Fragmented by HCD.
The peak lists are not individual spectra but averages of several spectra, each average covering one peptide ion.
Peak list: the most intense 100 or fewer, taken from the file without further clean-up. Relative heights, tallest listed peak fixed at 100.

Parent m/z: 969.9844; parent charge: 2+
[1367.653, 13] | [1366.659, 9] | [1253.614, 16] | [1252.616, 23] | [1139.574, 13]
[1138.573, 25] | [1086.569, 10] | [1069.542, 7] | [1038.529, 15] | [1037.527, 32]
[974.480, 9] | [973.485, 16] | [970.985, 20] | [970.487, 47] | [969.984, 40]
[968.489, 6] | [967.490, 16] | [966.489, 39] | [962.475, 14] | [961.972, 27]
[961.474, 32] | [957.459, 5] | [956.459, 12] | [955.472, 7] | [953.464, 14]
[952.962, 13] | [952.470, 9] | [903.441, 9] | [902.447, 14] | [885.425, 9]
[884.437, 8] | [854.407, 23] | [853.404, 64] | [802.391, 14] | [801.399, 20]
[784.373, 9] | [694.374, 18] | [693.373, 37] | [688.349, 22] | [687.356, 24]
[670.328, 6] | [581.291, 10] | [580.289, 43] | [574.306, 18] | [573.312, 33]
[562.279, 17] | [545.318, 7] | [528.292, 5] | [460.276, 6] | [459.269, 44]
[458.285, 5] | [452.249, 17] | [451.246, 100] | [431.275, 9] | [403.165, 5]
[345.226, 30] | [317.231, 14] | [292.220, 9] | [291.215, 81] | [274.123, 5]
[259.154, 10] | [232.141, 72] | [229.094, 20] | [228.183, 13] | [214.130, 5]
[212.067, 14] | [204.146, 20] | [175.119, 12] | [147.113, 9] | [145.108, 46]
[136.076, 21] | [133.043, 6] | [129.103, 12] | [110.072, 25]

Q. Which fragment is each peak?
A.
* 291.215 = y1 +K[iTRAQ4plex]
* 451.246 = y2 +C[Carbamidomethyl]
* 580.289 = y3 +E
* 693.373 = y4 +L
* 853.404 = y5 +C[Carbamidomethyl]
* 966.489 = y6 +L
* 1037.527 = y7 +A
* 1138.573 = y8 +T
* 1252.616 = y9 +N
* 1366.659 = y10 +N
* 232.141 = b1 +[iTRAQ4plex]-S
* 345.226 = b2 +I
* 459.269 = b3 +N
* 573.312 = b4 +N
* 687.356 = b5 +N
* 801.399 = b6 +N
* 902.447 = b7 +T
* 973.485 = b8 +A
* 1086.569 = b9 +L
* 562.279 = y3-H2O
* 670.328 = b5-NH3
* 784.373 = b6-NH3
* 884.437 = b7-H2O
* 885.425 = b7-NH3
* 955.472 = b8-H2O
* 956.459 = b8-NH3
* 1069.542 = b9-NH3
* 204.146 = a1
* 317.231 = a2
* 431.275 = a3
* 545.318 = a4
* 961.474 = precursor-NH3^2
* 969.984 = precursor^2
* 229.094 = internal-NN
* 274.123 = internal-LC[Carbamidomethyl]
* 403.165 = internal-C[Carbamidomethyl]LE
* 133.043 = imm(C(cam))
* 145.108 = intact tag
* 292.220 = y1 M+1
* 452.249 = y2 M+1
* 460.276 = b3 M+1
* 574.306 = b4 M+1
* 581.291 = y3 M+1
* 694.374 = y4 M+1
* 802.391 = b6 M+1
* 854.407 = y5 M+1
* 903.441 = b7 M+1
* 957.459 = b8-NH3 M+1
* 961.972 = precursor-NH3^2 M+1
* 962.475 = precursor-NH3^2 M+2
* 967.490 = y6 M+1
* 968.489 = y6 M+2
* 970.487 = precursor^2 M+1
* 970.985 = precursor^2 M+2
* 974.480 = b8 M+1
* 1038.529 = y7 M+1
* 1139.574 = y8 M+1
* 1253.614 = y9 M+1
* 1367.653 = y10 M+1

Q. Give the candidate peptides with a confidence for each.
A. [iTRAQ4plex]-SINNNNTALC[Carbamidomethyl]LEC[Carbamidomethyl]K[iTRAQ4plex]
Posterior probability: 99%

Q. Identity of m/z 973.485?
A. The signal at m/z 973.485 corresponds to b8, namely the first 8 residues (SINNNNTA), charge 1+.

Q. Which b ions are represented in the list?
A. b1, b2, b3, b4, b5, b6, b7, b8 and b9.